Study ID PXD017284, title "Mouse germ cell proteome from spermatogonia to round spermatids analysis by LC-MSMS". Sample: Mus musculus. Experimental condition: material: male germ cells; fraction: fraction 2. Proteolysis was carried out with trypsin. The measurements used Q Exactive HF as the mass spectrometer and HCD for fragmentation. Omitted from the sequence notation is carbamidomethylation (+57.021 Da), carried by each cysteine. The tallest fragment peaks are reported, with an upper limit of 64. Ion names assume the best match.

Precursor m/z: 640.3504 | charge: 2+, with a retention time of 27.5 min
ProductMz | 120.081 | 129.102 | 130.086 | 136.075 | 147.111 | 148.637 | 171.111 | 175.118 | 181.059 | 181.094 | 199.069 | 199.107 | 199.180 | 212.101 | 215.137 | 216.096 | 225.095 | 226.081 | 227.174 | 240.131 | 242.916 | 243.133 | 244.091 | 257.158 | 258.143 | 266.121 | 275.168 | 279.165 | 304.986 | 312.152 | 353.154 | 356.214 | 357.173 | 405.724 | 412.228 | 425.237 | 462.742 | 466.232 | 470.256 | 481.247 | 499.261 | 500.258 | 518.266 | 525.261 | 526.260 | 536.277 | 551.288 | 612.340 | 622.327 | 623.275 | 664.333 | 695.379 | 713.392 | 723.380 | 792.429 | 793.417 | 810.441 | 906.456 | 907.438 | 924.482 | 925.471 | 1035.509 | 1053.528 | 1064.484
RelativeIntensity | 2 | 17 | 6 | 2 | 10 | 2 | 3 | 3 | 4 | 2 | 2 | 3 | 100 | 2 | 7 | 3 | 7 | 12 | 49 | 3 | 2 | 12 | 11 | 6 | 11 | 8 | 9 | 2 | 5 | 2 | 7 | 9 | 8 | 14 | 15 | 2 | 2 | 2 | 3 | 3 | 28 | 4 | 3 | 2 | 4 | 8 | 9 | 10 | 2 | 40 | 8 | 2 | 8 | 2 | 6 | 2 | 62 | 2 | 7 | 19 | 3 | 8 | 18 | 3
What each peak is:
* 147.11 = y1 +K
* 275.17 = y2 +Q
* 412.23 = y3 +H
* 499.26 = y4 +S
* 612.34 = y5 +I
* 713.39 = y6 +T
* 810.44 = y7 +P
* 405.72 = y7(2+)
* 924.48 = y8 +N
* 462.74 = y8(2+)
* 1053.53 = y9 +E
* 227.17 = b2 +LL
* 356.21 = b3 +E
* 470.26 = b4 +N
* 129.10 = y1-18
* 130.09 = y1-17
* 257.16 = y2-18
* 258.14 = y2-17
* 481.25 = y4-18
* 695.38 = y6-18
* 792.43 = y7-18
* 793.42 = y7-17
* 906.46 = y8-18
* 1035.51 = y9-18
* 518.27 = y9-18(2+)
* 199.18 = a2
* 171.11 = int PT-28
* 181.09 = int PT-18
* 199.11 = int PT
* 212.10 = int NP
* 215.14 = int TI
* 216.10 = int EN-28
* 225.10 = int SH
* 226.08 = int EN-18
* 243.13 = int LE
* 244.09 = int EN
* 266.12 = int HQ
* 353.15 = int SHQ
* 357.17 = int LEN
* 536.28 = int PTISH
* 664.33 = int PTISHQ
Candidate: LLENPTISHQK, 0.99
Modifications: none | Monoisotopic mass: 1278.6932 Da | Precursor error: -5.4 ppm | From protein: Condensin complex subunit 1 (Ncapd2, Q8K2Z4) | Protein positions: 205-215 | Residues the ladder does not order: none